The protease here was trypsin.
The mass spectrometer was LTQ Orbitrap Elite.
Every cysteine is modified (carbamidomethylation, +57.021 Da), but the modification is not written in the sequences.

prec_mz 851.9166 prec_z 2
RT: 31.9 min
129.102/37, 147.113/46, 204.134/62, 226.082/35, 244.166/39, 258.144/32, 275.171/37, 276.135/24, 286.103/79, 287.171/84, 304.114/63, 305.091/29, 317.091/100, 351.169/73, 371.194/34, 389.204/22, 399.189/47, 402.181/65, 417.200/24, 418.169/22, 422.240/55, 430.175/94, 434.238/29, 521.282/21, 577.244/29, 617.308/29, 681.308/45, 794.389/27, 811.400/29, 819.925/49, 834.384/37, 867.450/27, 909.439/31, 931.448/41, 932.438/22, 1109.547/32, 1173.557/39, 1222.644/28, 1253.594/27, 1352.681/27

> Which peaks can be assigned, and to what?
129.102: y1-18; 147.113: y1; 204.134: y2; 286.103: b3-18; 287.171: y3-64; 304.114: b3; 351.169: y3; 389.204: a4; 399.189: b4-18; 417.200: b4; 617.308: y6-64; 681.308: y6; 794.389: y7; 867.450: y8-64; 909.439: b8; 931.448: y8; 1109.547: y10-64; 1173.557: y10; 1222.644: y11-64; 1253.594: b11

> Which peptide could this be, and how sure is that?
1. ESSLLNQHICAVM(+15.99)GK [0.99]

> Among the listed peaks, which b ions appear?
b3, b4, b8 and b11.

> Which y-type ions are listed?
y1, y2, y3, y6, y7, y8 and y10.

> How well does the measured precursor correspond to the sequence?
The error is +0.5 ppm relative to the theoretical m/z of 851.9162.